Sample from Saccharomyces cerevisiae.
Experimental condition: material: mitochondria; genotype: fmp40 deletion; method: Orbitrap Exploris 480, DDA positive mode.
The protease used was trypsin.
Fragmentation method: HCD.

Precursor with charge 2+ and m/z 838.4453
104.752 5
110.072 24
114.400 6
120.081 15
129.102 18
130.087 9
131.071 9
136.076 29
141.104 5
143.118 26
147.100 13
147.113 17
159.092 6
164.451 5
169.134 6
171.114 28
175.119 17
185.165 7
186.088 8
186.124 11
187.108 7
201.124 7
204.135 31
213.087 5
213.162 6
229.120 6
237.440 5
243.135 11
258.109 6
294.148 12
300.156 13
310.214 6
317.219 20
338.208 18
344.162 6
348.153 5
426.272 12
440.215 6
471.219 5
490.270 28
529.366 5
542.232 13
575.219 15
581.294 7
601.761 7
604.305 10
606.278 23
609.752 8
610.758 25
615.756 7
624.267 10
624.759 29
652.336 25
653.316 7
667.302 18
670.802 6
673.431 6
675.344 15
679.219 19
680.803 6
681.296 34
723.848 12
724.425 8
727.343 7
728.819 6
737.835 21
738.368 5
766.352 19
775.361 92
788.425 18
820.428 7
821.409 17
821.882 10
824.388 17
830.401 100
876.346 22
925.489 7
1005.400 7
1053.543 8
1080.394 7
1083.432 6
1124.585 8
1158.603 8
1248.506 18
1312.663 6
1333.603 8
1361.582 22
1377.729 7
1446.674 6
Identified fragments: 147.113 [y1 +K]; 294.148 [y2 +M[Oxidation]]; 490.270 [y4 +PV]; 604.305 [y5 +N]; 675.344 [y6 +A]; 788.425 [y7 +L]; 1158.603 [y10 +EQL]; 171.114 [b2 +AV]; 300.156 [b3 +E]; 775.361 [b7]; 129.102 [y1-H2O]; 130.087 [y1-NH3]; 426.272 [y4-CH4SO]; 143.118 [a2]; 344.162 [int. PVM[Oxidation]]; 348.153 [int. EFA]; 120.081 [Imm-F]
Possible peptides:
  AVEFAEQLLANPVM[Oxidation]K - 0.99
Mods: oxidation on M14 | Formula: C75H122N18O23S | Cleavages seen: 10 of 14 | From protein: Aminomethyltransferase, mitochondrial (GCV1, P48015)